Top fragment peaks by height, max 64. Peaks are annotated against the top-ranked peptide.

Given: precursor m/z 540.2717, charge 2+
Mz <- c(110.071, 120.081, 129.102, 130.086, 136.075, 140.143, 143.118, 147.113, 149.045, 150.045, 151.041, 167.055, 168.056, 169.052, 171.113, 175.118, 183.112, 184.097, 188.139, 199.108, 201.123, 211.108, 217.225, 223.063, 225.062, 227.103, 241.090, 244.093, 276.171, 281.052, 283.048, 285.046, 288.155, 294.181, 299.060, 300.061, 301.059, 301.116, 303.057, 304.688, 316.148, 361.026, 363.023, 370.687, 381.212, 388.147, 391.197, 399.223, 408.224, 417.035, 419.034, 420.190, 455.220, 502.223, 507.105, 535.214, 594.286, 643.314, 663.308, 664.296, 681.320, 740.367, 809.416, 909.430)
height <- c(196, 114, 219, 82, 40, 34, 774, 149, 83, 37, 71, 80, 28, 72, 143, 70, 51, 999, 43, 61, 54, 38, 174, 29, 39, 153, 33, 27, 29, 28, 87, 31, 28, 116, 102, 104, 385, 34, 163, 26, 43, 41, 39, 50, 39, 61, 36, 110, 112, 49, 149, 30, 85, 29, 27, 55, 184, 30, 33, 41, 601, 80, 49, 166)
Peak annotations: 147.113 = y1 +K | 294.181 = y2 +F | 408.224 = y3 +N | 594.286 = y5 +GE | 681.320 = y6 +S | 909.430 = y7 +K(succ) | 455.220 = y7^2+ | 171.113 = b2 +GL | 399.223 = b3 +K(succ) | 129.102 = y1-18 | 130.086 = y1-17 | 276.171 = y2-18 | 391.197 = y3-17 | 663.308 = y6-18 | 664.296 = y6-17 | 381.212 = b3-18 | 143.118 = a2 | 301.116 = int. GEN | 388.147 = int. SGEN | 120.081 = imm F
Possible sequences: {"GLK(succ)SGENFK": 0.99}
Modifications: succinylation on K3 | Molecular formula: C47H74N12O17 | Monoisotopic mass: 1078.5295 Da | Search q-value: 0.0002 | Source protein: Electron transfer flavoprotein subunit alpha, mitochondrial (Etfa, Q99LC5)

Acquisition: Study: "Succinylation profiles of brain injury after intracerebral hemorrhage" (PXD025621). The sample under study is from Mus musculus. Sample conditions: strain: C57BL/6; material: brain tissue; treatment: sham (saline injection); time: 3 days after surgery; extract: succinyllysine-enriched peptides. The protease used was trypsin. Instrument: Q Exactive HF; fragmentation: HCD.